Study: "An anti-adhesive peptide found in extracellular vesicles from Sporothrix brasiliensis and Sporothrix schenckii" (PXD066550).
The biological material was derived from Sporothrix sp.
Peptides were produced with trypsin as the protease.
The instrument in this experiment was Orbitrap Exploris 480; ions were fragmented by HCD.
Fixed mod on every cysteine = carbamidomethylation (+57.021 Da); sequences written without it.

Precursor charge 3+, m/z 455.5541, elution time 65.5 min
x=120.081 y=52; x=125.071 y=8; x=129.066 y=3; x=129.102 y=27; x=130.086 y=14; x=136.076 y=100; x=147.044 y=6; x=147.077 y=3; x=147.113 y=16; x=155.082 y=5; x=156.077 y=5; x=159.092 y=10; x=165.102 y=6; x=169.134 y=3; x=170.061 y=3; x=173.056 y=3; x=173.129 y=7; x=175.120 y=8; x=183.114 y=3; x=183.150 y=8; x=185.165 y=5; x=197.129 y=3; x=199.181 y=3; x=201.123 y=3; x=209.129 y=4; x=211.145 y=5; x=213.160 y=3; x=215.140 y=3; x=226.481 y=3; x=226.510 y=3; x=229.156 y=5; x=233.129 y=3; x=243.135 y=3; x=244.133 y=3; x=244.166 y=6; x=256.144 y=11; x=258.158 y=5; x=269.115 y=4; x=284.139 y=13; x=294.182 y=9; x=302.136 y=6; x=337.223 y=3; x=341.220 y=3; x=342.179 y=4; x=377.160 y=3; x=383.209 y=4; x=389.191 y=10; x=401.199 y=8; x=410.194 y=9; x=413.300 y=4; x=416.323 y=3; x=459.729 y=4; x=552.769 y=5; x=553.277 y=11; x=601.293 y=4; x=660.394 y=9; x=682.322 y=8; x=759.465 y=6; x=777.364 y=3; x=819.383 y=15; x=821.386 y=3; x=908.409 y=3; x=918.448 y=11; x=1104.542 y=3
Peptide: YPWVHEQMFK, probability 0.99
Mass error: +1.6 ppm
Matched intensity: 65%
Bonds covered: 8 of 9
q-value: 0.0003
Neutral mass: 1363.640 Da
Order not shown by the fragments: Q7-M8
Fragment matches: {"y1": 147.113, "y2": 294.182, "y4": 553.277, "y5": 682.322, "y6": 819.383, "y6(2+)": 410.194, "y7": 918.448, "y7(2+)": 459.729, "y8": 1104.542, "y8(2+)": 552.769, "y9(2+)": 601.293, "y9(3+)": 401.199, "y1-H2O": 129.102, "y1-NH3": 130.086, "a2": 233.129, "internal-PW-CO": 256.144, "internal-PW": 284.139, "internal-PWV": 383.209, "internal-PWVHEQ": 777.364, "immonium F": 120.081, "immonium Y": 136.076, "immonium W": 159.092}